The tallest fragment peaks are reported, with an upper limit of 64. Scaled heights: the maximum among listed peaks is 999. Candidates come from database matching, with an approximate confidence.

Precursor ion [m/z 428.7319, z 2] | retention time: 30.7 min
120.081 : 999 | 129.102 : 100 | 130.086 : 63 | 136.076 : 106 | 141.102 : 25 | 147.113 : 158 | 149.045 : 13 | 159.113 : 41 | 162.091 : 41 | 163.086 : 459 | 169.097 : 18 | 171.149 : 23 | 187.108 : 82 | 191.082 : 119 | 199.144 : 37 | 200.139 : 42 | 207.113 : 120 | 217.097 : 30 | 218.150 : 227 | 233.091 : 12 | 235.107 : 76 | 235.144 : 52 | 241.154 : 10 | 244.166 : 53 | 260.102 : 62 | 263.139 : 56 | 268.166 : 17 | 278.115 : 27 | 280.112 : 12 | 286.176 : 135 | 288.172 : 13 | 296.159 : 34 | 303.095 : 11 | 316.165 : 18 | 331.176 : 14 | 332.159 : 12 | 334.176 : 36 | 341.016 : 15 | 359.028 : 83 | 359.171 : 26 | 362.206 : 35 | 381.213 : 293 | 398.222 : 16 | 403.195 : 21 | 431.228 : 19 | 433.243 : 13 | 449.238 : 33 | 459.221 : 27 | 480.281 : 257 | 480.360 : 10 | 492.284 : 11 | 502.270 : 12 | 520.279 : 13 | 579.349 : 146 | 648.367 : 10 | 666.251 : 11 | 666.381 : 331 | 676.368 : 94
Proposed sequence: [Carbamyl]-FSVVYAK (prob. 85%); other (prob. 15%)
Theoretical neutral mass: 855.4491 Da
Precursor error: +0.2 ppm
Explained intensity: 87%
Cleavages seen: 6 of 6
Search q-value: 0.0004
Order not shown by the fragments: none
Fragment ions: 147.113 (y1), 218.150 (y2), 381.213 (y3), 480.281 (y4), 579.349 (y5), 666.381 (y6), 191.082 (b1), 278.115 (b2), 129.102 (y1-H2O), 130.086 (y1-NH3), 200.139 (y2-H2O), 648.367 (y6-H2O), 260.102 (b2-H2O), 359.171 (b3-H2O), 163.086 (a1), 159.113 (internal-SV-CO), 169.097 (internal-SV-H2O), 171.149 (internal-VV-CO), 187.108 (internal-SV), 199.144 (internal-VV), 207.113 (internal-YA-CO), 235.107 (internal-YA), 235.144 (internal-VY-CO), 263.139 (internal-VY), 268.166 (internal-SVV-H2O), 286.176 (internal-SVV), 334.176 (internal-VYA), 362.206 (internal-VVY), 433.243 (internal-VVYA), 449.238 (internal-SVVY), 120.081 (imm F), 136.076 (imm Y)

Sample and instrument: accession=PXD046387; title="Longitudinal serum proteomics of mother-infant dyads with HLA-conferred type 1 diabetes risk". Species of origin: Homo sapiens. Experimental condition: material: cord blood serum; clinical group: HLA-conferred type 1 diabetes risk; time: birth. Digestion enzyme: trypsin. Tandem mass spectra were obtained on Q Exactive HF by means of HCD fragmentation.